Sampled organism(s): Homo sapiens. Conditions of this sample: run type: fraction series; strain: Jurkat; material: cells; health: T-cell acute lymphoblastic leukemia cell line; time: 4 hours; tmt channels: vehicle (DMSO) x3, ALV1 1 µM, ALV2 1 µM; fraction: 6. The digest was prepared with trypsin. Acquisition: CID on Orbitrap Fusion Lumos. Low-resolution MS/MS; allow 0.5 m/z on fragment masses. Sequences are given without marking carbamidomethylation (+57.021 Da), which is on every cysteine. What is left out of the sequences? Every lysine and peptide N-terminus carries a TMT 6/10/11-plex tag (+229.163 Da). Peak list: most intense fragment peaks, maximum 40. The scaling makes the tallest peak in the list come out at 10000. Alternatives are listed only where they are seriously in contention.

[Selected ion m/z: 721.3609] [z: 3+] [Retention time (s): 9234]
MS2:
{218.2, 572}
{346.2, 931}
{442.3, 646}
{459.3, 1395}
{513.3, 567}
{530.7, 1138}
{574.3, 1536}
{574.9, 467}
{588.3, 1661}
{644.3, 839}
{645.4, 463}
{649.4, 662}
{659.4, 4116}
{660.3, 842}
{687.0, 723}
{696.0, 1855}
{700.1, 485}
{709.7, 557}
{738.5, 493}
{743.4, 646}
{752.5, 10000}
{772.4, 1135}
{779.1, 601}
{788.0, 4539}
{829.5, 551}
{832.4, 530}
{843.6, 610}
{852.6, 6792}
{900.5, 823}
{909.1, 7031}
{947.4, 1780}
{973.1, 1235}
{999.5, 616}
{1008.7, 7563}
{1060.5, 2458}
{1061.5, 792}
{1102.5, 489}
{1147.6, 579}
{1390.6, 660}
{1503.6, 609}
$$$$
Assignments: b12++ (752.5) | b17++ (1008.7) | b15++ (909.1) | b14++ (852.6) | b13++ (788.0) | y6 (659.4) | b8 (1060.5) | b11++ (696.0) | b7 (947.4) | y5 (588.3) | b9++ (574.3) | y4 (459.3) | b16++ (973.1) | b8++ (530.7) | y7 (772.4) | y3 (346.2) | y6 13C (660.3) | b4 (644.3) | y8 (900.5) | b8 13C (1061.5) | b11-H2O++ (687.0) | b11 (1390.6) | y4-NH3 (442.3) | b12-H2O++ (743.4) | b17-H2O++ (999.5) | b14-H2O++ (843.6) | b12 (1503.6) | b13-H2O++ (779.1) | b9 (1147.6) | y2 (218.2) | b6 (832.4) | y10 (1102.5) | b4 13C (645.4)
Best hit: LEGDSTDLSDQIAELQAQ (prob. 0.99)
Modified residues: only the fixed ones
Chemical formula: C87[13C]4H149N22[15N]O37
Calculated monoisotopic mass: 2161.0589 Da
Protein match: Myosin-9 (MYH9, P35579)
Protein positions: 1053-1070
Protein's organism: Homo sapiens
Measured neutral mass: 2161.061 Da
Cleavage: one end was not made by the enzyme
Order not shown by the fragments: L1-D4, S5-T6